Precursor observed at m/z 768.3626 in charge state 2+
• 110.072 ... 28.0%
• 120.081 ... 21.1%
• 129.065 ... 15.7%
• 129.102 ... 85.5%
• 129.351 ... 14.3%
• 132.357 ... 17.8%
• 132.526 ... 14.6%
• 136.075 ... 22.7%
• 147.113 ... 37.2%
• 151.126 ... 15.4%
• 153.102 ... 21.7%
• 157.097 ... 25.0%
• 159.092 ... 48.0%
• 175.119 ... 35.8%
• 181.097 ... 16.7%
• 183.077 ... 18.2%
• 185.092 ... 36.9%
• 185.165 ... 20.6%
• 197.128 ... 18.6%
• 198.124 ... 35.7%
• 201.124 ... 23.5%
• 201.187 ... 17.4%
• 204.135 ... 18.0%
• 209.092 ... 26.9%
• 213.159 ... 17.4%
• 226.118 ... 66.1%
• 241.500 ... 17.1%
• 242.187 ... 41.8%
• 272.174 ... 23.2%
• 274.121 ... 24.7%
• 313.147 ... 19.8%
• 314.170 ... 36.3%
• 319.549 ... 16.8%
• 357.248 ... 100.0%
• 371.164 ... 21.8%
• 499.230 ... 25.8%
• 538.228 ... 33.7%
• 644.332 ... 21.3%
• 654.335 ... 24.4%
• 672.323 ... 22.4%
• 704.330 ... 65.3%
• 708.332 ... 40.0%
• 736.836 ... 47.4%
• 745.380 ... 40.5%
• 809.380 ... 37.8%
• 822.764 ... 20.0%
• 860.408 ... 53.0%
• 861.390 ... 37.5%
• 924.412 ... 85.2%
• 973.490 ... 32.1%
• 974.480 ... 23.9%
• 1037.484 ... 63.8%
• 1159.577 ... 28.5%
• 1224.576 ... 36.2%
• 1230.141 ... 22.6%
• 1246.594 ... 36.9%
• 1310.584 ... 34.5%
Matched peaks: 924.412 y8, 226.118 b2, 704.330 y12^2, 1037.484 y9, 860.408 y8-64, 159.092 Imm-W, 745.380 y7-64, 708.332 y6, 809.380 y7, 1246.594 y11-64, 175.119 y1, 198.124 a2, 1310.584 y11, 538.228 y4, 973.490 y9-64, 1159.577 y10-64, 499.230 b4, 644.332 y6-64, 313.147 b3, 129.065 b1
Match: (cam)-APSWIDTGLSEM(ox)R (prob. 70%) / something unlisted (prob. 30%)
Neutral mass: 1534.711 Da

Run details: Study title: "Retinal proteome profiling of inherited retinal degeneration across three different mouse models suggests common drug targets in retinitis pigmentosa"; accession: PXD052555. Organism of origin: Mus musculus. Sample details: material: retina; genotype: Pde6b rd10 homozygous; health: retinitis pigmentosa model; time: postnatal day 38; setting: dark rearing to postnatal day 28, then cyclic light rearing for 9 days; sex: male. Peptides were generated by digestion with trypsin. Fragmentation by HCD; spectra measured on Q Exactive.